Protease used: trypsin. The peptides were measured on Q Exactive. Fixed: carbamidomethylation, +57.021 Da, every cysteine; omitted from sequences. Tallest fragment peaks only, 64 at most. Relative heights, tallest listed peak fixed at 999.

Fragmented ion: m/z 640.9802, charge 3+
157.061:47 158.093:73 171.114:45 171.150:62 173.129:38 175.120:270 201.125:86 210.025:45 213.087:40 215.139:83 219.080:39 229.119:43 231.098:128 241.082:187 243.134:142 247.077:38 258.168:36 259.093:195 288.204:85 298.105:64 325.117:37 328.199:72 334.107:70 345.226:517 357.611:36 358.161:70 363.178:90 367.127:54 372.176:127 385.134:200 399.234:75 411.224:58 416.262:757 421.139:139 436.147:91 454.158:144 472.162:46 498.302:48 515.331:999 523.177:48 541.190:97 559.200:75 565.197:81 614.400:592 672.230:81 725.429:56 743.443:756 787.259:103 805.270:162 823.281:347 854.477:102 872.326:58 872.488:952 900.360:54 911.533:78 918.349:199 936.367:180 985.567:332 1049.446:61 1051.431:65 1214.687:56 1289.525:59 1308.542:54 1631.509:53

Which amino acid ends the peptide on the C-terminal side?
R, that is, arginine.

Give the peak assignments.
- 175.120: y1 +R
- 288.204: y2 +L
- 345.226: y3 +G
- 416.262: y4 +A
- 515.331: y5 +V
- 258.168: y5++
- 614.400: y6 +V
- 743.443: y7 +E
- 872.488: y8 +E
- 985.567: y9 +L
- 259.093: b2 +EE
- 823.281: b8
- 936.367: b9 +I
- 1049.446: b10 +L
- 158.093: y1-NH3
- 328.199: y3-NH3
- 399.234: y4-NH3
- 498.302: y5-NH3
- 725.429: y7-H2O
- 854.477: y8-H2O
- 241.082: b2-H2O
- 298.105: b3-H2O
- 385.134: b4-H2O
- 559.200: b6-H2O
- 805.270: b8-H2O
- 918.349: b9-H2O
- 1289.525: b12-H2O
- 231.098: a2
- 171.114: internal VA
- 201.125: internal DI-CO
- 215.139: internal LE-CO
- 219.080: internal SM
- 229.119: internal DI
- 243.134: internal LE
- 247.077: internal MD
- 334.107: internal SMD
- 358.161: internal EEV
- 372.176: internal LEE
- 421.139: internal SSMD

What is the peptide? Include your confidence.
EEGSSSMDILEEVVAGLR
Chance of being right: 99%

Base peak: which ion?
It is y5 at m/z 515.331: the last 5 residues (VAGLR), charge 1+.

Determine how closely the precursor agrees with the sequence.
Against the calculated m/z of 640.9788, the error is +2.2 ppm.

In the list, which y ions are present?
y1, y2, y3, y4, y5, y6, y7, y8 and y9.

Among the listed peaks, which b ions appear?
b2, b8, b9 and b10.